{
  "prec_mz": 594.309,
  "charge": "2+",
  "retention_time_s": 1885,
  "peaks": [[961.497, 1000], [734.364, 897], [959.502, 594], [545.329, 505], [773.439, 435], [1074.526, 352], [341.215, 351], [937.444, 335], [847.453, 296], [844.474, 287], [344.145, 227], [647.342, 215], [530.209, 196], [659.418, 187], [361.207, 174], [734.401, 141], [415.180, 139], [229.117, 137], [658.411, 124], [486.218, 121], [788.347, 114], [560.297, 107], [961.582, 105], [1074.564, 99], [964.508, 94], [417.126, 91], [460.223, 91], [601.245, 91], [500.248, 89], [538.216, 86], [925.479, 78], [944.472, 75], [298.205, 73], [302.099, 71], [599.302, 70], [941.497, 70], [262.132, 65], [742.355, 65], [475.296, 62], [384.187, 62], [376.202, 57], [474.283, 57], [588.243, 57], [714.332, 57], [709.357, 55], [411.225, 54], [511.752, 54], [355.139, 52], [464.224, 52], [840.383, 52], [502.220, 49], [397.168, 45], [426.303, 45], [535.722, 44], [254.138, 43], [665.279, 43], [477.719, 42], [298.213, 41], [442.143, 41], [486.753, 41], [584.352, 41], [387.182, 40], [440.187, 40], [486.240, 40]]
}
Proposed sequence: LDDADLAIVDK
Reliability: high
Competing matches: none close
Elemental formula: C51H86N12O20
Calculated monoisotopic mass: 1186.6081 Da
Share of listed intensity explained: 37%
Bonds covered: 8 of 10
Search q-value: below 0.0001
Precursor neutral mass: 1186.603 Da
Stretches of unproven order: V9-K11
Ions assigned: 959.502: y9, 545.329: y5, 773.439: y7, 1074.526: y10, 844.474: y8, 344.145: b3, 530.209: b5, 361.207: y3, 415.180: b4, 229.117: b2, 658.411: y6, 417.126: int(DDAD), 302.099: int(DDA), 941.497: y9-H2O, 714.332: b7, 397.168: b4-H2O, 298.213: int(LAI)

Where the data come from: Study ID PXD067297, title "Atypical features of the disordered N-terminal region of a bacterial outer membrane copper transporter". The analysed material came from Caulobacter vibrioides NA1000. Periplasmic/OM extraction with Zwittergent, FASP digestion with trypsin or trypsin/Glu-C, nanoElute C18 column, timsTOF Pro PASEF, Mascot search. Recorded for this sample: strain: NA1000; medium: PYE. Proteins were subjected to digestion with trypsin. MS/MS acquired on timsTOF Pro.